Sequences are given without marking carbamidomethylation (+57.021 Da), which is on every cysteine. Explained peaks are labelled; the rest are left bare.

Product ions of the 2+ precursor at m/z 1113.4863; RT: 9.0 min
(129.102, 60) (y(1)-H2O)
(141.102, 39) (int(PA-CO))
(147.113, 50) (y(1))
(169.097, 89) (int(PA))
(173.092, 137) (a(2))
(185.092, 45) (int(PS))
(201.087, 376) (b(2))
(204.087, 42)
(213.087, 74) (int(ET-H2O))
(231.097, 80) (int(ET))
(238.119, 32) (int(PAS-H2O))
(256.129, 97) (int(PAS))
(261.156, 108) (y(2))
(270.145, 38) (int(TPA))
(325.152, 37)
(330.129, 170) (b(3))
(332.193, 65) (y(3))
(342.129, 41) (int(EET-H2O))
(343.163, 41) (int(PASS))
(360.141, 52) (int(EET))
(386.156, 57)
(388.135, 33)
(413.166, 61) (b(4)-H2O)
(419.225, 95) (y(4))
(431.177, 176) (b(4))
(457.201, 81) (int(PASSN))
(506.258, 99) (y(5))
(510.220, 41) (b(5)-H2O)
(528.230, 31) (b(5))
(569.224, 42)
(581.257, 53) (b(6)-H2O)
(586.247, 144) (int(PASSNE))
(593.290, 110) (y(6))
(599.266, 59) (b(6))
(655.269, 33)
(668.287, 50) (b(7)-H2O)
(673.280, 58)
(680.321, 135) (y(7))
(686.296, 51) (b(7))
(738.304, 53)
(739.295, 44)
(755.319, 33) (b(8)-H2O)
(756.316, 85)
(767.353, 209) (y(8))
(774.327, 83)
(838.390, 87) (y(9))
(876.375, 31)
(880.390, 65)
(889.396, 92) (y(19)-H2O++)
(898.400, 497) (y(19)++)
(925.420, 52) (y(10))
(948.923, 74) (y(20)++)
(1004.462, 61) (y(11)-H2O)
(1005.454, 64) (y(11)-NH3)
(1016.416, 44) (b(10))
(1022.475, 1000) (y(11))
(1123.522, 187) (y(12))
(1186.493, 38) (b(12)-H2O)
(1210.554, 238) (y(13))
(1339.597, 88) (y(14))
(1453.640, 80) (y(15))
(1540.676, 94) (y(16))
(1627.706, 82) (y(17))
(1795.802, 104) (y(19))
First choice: AEETPASSNESTPSASSSSSANK
Probability correct: 99%
Calculated mass: 2224.9568 Da; Share of listed intensity explained: 90%; Cleavages seen: 21 of 22; Protein match: Suppressor protein SRP40 (SRP40, P32583); Residues: 295-317; Taxon: Saccharomyces cerevisiae; Neutral mass: 2224.958 Da; Order not fixed by the main ion series: A1-E2

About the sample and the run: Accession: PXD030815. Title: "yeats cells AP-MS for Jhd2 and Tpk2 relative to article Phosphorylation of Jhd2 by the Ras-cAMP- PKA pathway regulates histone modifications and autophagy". This one is from Saccharomyces cerevisiae. Conditions of this sample: material: affinity-purified protein complexes from cell lysate; medium: YPD rich medium; time: grown to OD600 1.0; extract: anti-FLAG or IgG bead affinity purification, on-bead trypsin digest. Digest: trypsin. MS2 spectra: HCD, acquired on Q Exactive HF.